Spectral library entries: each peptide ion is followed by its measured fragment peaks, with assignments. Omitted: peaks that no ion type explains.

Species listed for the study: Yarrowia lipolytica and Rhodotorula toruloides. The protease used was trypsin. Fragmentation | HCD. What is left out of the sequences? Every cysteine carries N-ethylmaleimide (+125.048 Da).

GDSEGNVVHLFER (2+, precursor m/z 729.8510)
```
#1 mz[175.118]=170 (y1)
#2 mz[260.087]=79 (b3)
#3 mz[304.160]=112 (y2)
#4 mz[371.119]=92 (b4-H2O)
#5 mz[451.229]=357 (y3)
#6 mz[507.277]=75 (y8 2+)
#7 mz[535.790]=344 (y9 2+)
#8 mz[543.167]=96 (b6-NH3)
#9 mz[564.313]=359 (y4)
#10 mz[600.311]=109 (y10 2+)
#11 mz[635.315]=56 (y11-NH3 2+)
#12 mz[642.236]=199 (b7-NH3)
#13 mz[643.827]=770 (y11 2+)
#14 mz[659.260]=166 (b7)
#15 mz[701.370]=956 (y5)
#16 mz[720.846]=329 (precursor-H2O 2+)
#17 mz[721.339]=511 (precursor-NH3 2+)
#18 mz[758.332]=80 (b8)
#19 mz[800.438]=999 (y6)
#20 mz[895.391]=173 (b9)
#21 mz[899.507]=321 (y7)
#22 mz[1008.472]=183 (b10)
#23 mz[1013.549]=145 (y8)
#24 mz[1070.570]=435 (y9)
#25 mz[1155.542]=73 (b11)
#26 mz[1199.609]=63 (y10)
#27 mz[1284.581]=123 (b12)
```
Probability: 99%

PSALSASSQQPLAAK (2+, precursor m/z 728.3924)
```
#1 mz[129.101]=37 (y1-H2O)
#2 mz[147.112]=73 (y1)
#3 mz[157.097]=82 (a2)
#4 mz[167.081]=96 (b2-H2O)
#5 mz[185.092]=162 (b2)
#6 mz[218.149]=147 (y2)
#7 mz[238.118]=346 (b3-H2O)
#8 mz[256.129]=498 (b3)
#9 mz[282.181]=42 (PLA internal)
#10 mz[289.187]=148 (y3)
#11 mz[341.219]=274 (a4)
#12 mz[369.214]=225 (b4)
#13 mz[438.236]=54 (b5-H2O)
#14 mz[456.246]=100 (b5)
#15 mz[499.324]=497 (y5)
#16 mz[509.273]=78 (b6-H2O)
#17 mz[527.282]=76 (b6)
#18 mz[610.355]=52 (y6-NH3)
#19 mz[614.313]=41 (b7)
#20 mz[627.382]=57 (y6)
#21 mz[719.385]=132 (precursor-H2O 2+)
#22 mz[738.420]=46 (y7-NH3)
#23 mz[755.437]=67 (y7)
#24 mz[842.472]=219 (y8)
#25 mz[929.505]=530 (y9)
#26 mz[957.464]=152 (b10)
#27 mz[1000.542]=429 (y10)
#28 mz[1069.560]=69 (y11-H2O)
#29 mz[1087.575]=999 (y11)
#30 mz[1200.659]=256 (y12)
#31 mz[1238.643]=54 (b13)
#32 mz[1271.695]=194 (y13)
#33 mz[1358.723]=187 (y14)
```
Probability: 85%
Also possible: PSALSASSQQPIAAK (10%)

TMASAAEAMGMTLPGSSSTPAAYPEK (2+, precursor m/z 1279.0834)
```
#1 mz[147.111]=28 (y1)
#2 mz[373.207]=224 (y3)
#3 mz[444.189]=34 (b5-H2O)
#4 mz[515.224]=38 (b6-H2O)
#5 mz[536.271]=104 (y4)
#6 mz[644.268]=53 (b7-H2O)
#7 mz[662.279]=51 (b7)
#8 mz[715.307]=100 (b8-H2O)
#9 mz[733.316]=96 (b8)
#10 mz[775.395]=216 (y7)
#11 mz[846.353]=62 (b9-H2O)
#12 mz[864.359]=76 (b9)
#13 mz[876.451]=28 (y8)
#14 mz[903.367]=67 (b10-H2O)
#15 mz[921.375]=84 (b10)
#16 mz[1034.415]=46 (b11-H2O)
#17 mz[1050.511]=41 (y10)
#18 mz[1052.424]=41 (b11)
#19 mz[1135.462]=107 (b12-H2O)
#20 mz[1137.542]=29 (y11)
#21 mz[1153.464]=54 (b12)
#22 mz[1194.575]=45 (y12)
#23 mz[1248.542]=86 (b13-H2O)
#24 mz[1266.542]=25 (b13)
#25 mz[1273.591]=46 (y13-H2O)
#26 mz[1291.615]=999 (y13)
#27 mz[1404.702]=139 (y14)
#28 mz[1505.750]=169 (y15)
#29 mz[1636.800]=54 (y16)
#30 mz[1693.809]=185 (y17)
#31 mz[1824.847]=65 (y18)
#32 mz[1895.887]=44 (y19)
```
Probability: 99%

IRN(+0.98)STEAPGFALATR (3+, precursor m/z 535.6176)
```
#1 mz[120.080]=175 (imm. F)
#2 mz[155.081]=148 (PG internal)
#3 mz[175.118]=158 (y1)
#4 mz[347.205]=176 (y3)
#5 mz[416.738]=976 (y8 2+)
#6 mz[460.288]=337 (y4)
#7 mz[531.325]=400 (y5)
#8 mz[537.763]=80 (b10 2+)
#9 mz[656.826]=512 (b13-NH3 2+)
#10 mz[678.394]=285 (y6)
#11 mz[702.343]=642 (b6)
#12 mz[735.416]=612 (y7)
#13 mz[745.383]=215 (a7)
#14 mz[773.380]=999 (b7)
#15 mz[832.469]=578 (y8)
#16 mz[927.452]=209 (b9)
```
Probability: 90%

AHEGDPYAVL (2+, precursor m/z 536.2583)
```
#1 mz[110.070]=48 (imm. H)
#2 mz[132.101]=87 (y1)
#3 mz[136.074]=146 (imm. Y)
#4 mz[185.091]=33 (DP-CO internal)
#5 mz[209.103]=24 (b2)
#6 mz[213.086]=52 (DP internal)
#7 mz[231.169]=190 (y2)
#8 mz[324.129]=55 (HEG internal)
#9 mz[385.659]=90 (b7 2+)
#10 mz[421.178]=172 (b8 2+)
#11 mz[439.154]=37 (HEGD internal)
#12 mz[510.193]=125 (b5)
#13 mz[607.248]=120 (b6)
#14 mz[770.310]=300 (b7)
#15 mz[813.352]=85 (a8)
#16 mz[841.347]=999 (b8)
#17 mz[940.416]=143 (b9)
```
Probability: 99%